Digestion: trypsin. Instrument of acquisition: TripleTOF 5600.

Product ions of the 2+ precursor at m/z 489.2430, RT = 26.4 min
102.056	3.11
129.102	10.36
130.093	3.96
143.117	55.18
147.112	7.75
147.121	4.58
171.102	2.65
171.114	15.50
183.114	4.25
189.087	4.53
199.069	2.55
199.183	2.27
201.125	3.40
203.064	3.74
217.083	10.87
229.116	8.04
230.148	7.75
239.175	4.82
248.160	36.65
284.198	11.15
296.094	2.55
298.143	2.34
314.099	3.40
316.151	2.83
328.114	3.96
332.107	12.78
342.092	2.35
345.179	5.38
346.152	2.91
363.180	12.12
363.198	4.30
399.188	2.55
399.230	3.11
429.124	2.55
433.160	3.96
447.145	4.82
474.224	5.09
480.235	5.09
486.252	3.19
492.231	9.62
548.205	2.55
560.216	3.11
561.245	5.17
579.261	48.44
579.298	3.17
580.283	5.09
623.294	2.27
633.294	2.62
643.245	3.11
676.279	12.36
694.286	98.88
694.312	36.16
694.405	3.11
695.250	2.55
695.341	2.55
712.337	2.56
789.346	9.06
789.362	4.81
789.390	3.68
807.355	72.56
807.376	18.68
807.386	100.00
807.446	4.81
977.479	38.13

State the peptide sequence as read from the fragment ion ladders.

A neutral mass of 976.471 Da follows from the precursor at m/z 489.2430 with charge 2+.

The y ions, taken from the C-terminus, build up from water plus a proton (19.018):
y1 147.112: +128.094 = K
y2 248.160: +101.048 = T
y3 363.180: +115.020 = D
y4 492.231: +129.051 = E
y5 579.261: +87.030 = S
y6 694.286: +115.025 = D
y7 807.376: +113.090 = L/I
Subtract the last y ion from the whole peptide (MH+): 170.10 = a gap that fits A + V, or G + L/I (order open)

b ladder from the N-terminus, baseline proton = 1.007:
b2 171.114: +170.107 = a gap that fits A + V, or G + L/I (order open)
b3 284.198: +113.084 = L/I
b4 399.230: +115.032 = D
b5 486.252: +87.022 = S

Reading, N- to C-terminus: (170.107 Da)LDSEDTK (unresolved stretches are given as masses). L stands for leucine or isoleucine, which have the same mass.

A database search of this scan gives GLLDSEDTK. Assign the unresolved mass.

- GL: calculated 170.106, observed 170.107
The whole peptide comes to 976.471 Da, against 976.471 measured.

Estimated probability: 99%
Interpreted peaks: 147.112 [y1], 248.160 [y2], 363.180 [y3], 492.231 [y4], 579.261 [y5], 694.286 [y6], 807.376 [y7], 171.114 [b2], 284.198 [b3], 399.230 [b4], 486.252 [b5], 129.102 [y1-H2O], 230.148 [y2-H2O], 345.179 [y3-H2O], 474.224 [y4-H2O], 561.245 [y5-H2O], 676.279 [y6-H2O], 789.362 [y7-H2O], 143.117 [a2], 480.235 [p-H2O²⁺], 977.479 [p], 189.087 [internal-SE-CO], 201.125 [internal-LD-CO], 217.083 [internal-SE], 229.116 [internal-LD], 314.099 [internal-DSE-H2O], 316.151 [internal-LDS], 332.107 [internal-DSE], 433.160 [internal-SEDT], 102.056 [immonium E]